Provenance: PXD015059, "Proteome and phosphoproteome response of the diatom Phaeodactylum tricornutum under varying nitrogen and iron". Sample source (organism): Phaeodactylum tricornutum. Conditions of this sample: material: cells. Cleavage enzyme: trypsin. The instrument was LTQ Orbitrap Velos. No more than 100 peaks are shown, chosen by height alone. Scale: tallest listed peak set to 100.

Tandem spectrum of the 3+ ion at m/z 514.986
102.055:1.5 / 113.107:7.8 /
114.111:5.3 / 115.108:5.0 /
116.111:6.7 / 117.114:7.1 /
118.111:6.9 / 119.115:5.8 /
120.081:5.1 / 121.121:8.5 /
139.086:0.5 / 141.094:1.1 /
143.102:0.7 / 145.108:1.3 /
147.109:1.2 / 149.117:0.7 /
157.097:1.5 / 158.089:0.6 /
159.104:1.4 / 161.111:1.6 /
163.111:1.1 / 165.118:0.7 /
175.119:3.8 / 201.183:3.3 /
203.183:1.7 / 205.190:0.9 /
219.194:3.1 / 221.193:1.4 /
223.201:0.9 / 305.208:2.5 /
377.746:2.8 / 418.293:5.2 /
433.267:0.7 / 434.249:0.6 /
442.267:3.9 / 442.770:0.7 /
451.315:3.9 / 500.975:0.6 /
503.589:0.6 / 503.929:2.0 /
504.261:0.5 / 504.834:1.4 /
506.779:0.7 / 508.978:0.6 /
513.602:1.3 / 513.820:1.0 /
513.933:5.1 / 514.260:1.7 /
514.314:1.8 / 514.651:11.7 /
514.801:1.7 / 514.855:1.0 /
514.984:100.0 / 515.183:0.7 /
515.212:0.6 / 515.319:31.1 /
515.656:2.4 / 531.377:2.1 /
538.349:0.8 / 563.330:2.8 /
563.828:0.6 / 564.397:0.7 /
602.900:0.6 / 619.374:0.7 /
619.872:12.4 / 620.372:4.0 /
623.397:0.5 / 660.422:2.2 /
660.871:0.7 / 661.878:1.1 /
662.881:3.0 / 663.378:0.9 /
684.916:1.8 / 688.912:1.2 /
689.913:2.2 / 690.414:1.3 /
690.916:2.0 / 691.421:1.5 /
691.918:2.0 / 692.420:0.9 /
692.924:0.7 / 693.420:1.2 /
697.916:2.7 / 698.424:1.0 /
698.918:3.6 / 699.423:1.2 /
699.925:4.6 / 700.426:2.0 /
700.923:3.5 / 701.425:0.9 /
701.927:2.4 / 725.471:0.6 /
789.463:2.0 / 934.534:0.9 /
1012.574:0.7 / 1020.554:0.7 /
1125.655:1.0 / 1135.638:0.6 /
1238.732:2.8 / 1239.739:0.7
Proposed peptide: (itraq8)-LLEEFK(itraq8)R
Est. probability: 0.99
Mods: an iTRAQ 8-plex tag on the N-terminus and an iTRAQ 8-plex tag on K6 | Calculated monoisotopic mass: 1541.9391 Da | Intensity explained: 62% | Bonds covered: 5 of 6 | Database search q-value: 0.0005 | Species: Phaeodactylum tricornutum | Order not fixed by the main ion series: F5-K6
Peak annotations:
102.06,immonium E
113.11,reporter
114.11,reporter
115.11,reporter
116.11,reporter
117.11,reporter
118.11,reporter
119.12,reporter
121.12,reporter
158.09,y1-NH3
175.12,y1
377.75,y3++
418.29,b1
433.27,y4-H2O++
442.27,y4++
442.77,y4++ M+1
506.78,y5++
508.98,p-H2O+++
514.98,p+++
515.32,p+++ M+1
515.66,p+++ M+2
531.38,b2
563.33,y6++
563.83,y6++ M+1
660.42,b3
684.92,b6++
789.46,b4
1012.57,y5
1125.66,y6